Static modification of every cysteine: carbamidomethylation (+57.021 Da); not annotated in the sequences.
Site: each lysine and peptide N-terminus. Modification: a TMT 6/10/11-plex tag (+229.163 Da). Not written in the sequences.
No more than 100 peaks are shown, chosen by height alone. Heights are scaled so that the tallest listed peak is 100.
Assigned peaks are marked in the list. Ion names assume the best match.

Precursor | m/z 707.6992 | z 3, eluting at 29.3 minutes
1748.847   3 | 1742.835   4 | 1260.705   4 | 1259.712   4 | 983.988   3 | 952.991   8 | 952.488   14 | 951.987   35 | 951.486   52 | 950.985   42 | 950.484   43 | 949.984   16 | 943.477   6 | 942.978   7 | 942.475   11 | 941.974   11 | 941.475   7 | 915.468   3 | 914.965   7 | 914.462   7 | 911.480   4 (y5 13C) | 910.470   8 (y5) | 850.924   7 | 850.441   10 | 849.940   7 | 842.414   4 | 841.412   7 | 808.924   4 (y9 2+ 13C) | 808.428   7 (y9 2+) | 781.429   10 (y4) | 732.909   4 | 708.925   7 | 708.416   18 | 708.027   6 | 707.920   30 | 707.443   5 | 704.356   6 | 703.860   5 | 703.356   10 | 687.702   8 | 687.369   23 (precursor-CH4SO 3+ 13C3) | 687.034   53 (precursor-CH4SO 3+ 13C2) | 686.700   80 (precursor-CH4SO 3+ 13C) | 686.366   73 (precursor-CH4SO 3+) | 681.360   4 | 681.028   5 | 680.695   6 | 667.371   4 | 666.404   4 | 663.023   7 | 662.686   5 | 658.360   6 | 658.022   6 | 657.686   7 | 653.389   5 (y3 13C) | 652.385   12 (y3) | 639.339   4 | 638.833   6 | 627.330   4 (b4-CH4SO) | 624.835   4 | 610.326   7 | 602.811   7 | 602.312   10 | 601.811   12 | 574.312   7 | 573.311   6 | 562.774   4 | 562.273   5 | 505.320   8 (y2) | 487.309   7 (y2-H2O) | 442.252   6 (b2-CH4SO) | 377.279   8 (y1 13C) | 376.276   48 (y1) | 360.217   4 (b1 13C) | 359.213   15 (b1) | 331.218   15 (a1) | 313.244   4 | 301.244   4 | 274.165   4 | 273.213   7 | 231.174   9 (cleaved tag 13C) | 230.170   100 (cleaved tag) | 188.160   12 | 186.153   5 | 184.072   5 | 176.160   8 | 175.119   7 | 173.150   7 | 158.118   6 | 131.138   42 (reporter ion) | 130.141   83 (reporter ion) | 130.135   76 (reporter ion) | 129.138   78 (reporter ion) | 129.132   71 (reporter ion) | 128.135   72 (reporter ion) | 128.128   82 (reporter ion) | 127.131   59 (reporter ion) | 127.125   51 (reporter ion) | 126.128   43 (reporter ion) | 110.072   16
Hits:
- EM(ox)ANM(diox)KEEFEK	very likely
Molecular formula: C82[13C]12H152N17[15N]3O30S2
Explained intensity: 65%
Cleavages seen: 7 of 10
Protein's organism: Mus musculus
Neutral mass: 2120.076 Da
Stretches of unproven order: A3-K6

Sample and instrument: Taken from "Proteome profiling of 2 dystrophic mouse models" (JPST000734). Origin (species): Mus musculus. Sample conditions: strain: C57BL/6 background; material: tibialis anterior muscle; health: mixed: healthy and Duchenne muscular dystrophy models; time: 16 weeks of age; multiplexed genotypes: wild type, mdx, mdx52 (3 mice each); fraction: IEF fraction 55. Cleavage enzyme: trypsin. The fragmentation method was HCD, and the measurements were made on Q Exactive.